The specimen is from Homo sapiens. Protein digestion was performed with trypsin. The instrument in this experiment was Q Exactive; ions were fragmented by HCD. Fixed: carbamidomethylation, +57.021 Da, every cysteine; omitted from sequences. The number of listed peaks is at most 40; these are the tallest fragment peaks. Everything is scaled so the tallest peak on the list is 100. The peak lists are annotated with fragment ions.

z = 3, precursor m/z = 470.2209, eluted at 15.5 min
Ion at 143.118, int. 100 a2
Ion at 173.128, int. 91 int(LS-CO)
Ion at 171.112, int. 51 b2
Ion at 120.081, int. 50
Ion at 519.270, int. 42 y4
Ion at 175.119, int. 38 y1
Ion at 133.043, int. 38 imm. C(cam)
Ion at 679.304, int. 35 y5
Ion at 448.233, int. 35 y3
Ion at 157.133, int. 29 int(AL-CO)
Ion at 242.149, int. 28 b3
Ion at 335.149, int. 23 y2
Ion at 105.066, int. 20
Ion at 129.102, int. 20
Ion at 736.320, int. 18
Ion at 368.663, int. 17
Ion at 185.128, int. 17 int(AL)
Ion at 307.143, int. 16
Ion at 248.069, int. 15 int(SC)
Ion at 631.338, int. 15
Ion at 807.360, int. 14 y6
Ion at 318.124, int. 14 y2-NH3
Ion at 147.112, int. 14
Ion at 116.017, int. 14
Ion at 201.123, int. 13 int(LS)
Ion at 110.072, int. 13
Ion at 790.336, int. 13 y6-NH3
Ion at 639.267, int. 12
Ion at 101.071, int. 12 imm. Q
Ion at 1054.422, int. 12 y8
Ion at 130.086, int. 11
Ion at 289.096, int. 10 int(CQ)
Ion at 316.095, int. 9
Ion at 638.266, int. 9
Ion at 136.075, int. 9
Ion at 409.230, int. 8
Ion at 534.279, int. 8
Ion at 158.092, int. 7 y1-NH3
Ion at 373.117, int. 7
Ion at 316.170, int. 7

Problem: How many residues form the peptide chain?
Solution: The peptide has 12 residues.

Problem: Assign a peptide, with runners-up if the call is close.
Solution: AVALSCQCALCR
How sure: almost certain, 99%

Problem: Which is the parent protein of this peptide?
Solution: Choriogonadotropin subunit beta variant 1 (CGB1, A6NKQ9), residues 133 to 144 (other genes whose proteins hold it: 3).

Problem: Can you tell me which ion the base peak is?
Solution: The peak at m/z 143.118 is a2: the first 2 residues (AV), charge 1+, minus CO.

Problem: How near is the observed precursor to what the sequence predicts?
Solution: theoretical_mz=470.2213; error=-0.9 ppm.